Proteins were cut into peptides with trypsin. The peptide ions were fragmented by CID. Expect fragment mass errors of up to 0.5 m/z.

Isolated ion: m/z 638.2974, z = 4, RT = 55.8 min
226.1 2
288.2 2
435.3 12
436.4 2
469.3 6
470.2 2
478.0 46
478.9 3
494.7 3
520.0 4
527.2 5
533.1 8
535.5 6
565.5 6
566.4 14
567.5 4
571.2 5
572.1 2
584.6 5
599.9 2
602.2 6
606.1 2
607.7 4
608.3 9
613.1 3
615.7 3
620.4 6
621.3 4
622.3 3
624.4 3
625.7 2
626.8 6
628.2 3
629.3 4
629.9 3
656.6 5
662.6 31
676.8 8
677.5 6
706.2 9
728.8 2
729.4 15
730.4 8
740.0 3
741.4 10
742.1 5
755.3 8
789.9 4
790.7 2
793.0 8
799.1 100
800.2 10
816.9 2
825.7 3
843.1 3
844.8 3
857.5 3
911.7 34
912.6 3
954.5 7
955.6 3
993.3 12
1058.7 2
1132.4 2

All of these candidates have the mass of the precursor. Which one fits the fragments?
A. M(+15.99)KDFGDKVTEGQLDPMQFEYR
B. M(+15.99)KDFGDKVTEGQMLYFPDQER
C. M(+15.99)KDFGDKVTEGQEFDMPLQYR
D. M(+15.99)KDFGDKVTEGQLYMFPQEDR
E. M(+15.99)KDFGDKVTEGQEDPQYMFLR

E
Looking at matched b and y ions, we get 10 for A, 12 for B, 11 for C, 7 for D and 28 for E.

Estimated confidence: 99%
Fragment annotation:
288.2  y2
435.3  y3
436.4  y3 isotope
478.0  y7 2+
566.4  y4
567.5  y4 isotope
608.3  b16 3+
613.1  b11 2+
662.6  b17 3+
676.8  b12 2+
706.2  b18 3+
729.4  y5
730.4  y5 isotope
741.4  b13 2+
799.1  b14 2+
857.5  y6
911.7  b16 2+
954.5  y7
955.6  y7 isotope
993.3  b17 2+
1058.7  b18 2+